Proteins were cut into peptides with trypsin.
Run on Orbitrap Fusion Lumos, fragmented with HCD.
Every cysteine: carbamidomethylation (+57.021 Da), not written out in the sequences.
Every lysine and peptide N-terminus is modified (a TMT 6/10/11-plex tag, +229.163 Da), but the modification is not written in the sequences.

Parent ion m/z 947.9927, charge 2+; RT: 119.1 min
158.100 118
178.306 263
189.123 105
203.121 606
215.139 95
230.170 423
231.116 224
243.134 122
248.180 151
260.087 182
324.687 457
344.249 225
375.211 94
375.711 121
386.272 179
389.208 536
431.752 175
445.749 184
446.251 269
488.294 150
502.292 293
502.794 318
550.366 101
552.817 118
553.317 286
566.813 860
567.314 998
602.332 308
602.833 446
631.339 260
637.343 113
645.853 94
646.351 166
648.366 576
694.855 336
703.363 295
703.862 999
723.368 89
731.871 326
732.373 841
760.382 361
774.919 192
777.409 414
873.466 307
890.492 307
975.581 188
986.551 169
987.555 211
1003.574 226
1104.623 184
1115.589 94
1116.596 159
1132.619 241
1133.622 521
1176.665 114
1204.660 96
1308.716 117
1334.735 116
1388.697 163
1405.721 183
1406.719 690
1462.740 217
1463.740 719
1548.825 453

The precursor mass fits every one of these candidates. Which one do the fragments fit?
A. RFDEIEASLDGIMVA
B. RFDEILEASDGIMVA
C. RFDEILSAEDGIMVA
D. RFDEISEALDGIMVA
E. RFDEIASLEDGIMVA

B: RFDEILEASDGIMVA. Match counts for b and y ions: 10 for A, 14 for B, 11 for C, 10 for D and 10 for E.

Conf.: almost certain
Assigned peaks: 567.314 (b7++ 13C) | 566.813 (b7++) | 648.366 (b3) | 602.833 (b8++ 13C) | 230.170 (intact tag) | 777.409 (b4) | 760.382 (b4-NH3) | 731.871 (b11++) | 602.332 (b8++) | 890.492 (b5) | 873.466 (b5-NH3) | 703.363 (b10++) | 631.339 (b3-NH3) | 1132.619 (b7) | 1003.574 (b6) | 1462.740 (b11) | 975.581 (a6) | 1104.623 (a7) | 1405.721 (b10) | 260.087 (int SDG) | 386.272 (b1) | 986.551 (b6-NH3) | 1388.697 (b10-NH3) | 189.123 (y2) | 1115.589 (b7-NH3) | 645.853 (b9++)